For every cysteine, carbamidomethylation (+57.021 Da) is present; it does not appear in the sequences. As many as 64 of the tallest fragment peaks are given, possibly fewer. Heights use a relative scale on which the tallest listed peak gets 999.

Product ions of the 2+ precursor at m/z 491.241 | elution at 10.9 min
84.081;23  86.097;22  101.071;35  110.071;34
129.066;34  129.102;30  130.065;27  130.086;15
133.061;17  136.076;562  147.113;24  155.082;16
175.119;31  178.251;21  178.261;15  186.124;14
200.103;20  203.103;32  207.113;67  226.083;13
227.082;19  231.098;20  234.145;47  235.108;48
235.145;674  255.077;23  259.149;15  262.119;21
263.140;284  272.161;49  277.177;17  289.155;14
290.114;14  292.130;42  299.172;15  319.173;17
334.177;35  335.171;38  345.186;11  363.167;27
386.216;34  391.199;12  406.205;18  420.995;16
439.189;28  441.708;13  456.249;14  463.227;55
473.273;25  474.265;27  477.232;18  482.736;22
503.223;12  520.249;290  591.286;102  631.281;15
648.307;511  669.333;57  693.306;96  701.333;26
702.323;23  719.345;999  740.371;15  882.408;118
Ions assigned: {"int AG-CO": 101.071, "int AG": 129.066, "immonium Y": 136.076, "y1": 175.119, "int AGA": 200.103, "int YA-CO": 207.113, "int YA": 235.108, "a2": 235.145, "b2": 263.140, "int YAG": 292.130, "y3": 319.173, "b3": 334.177, "int YAGA": 363.167, "b4": 391.199, "y4": 406.205, "y10++": 441.708, "y5": 463.227, "y6-NH3": 503.223, "y6": 520.249, "y7": 591.286, "y8-NH3": 631.281, "y8": 648.307, "y9-H2O": 701.333, "b9-H2O": 702.323, "y9": 719.345, "y10": 882.408}
Proposed sequence: VYAGAGGSGSR
Probability correct: 99%
Alternative assignments: -
Mods: none
Intensity explained: 81%
Backbone bonds with an ion: 9 of 10
Taxon: Homo sapiens
Precursor neutral mass: 980.467 Da
Cleavage: one end was not made by the enzyme

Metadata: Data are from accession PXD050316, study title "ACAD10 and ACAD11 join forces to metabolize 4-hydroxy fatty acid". The sample comes from Homo sapiens. Experimental condition: material: cell lysate affinity pull-down; extract: anti-HA pull-down. The peptides come from proteins digested with trypsin. MS2 spectra: HCD, acquired on Orbitrap Fusion Lumos.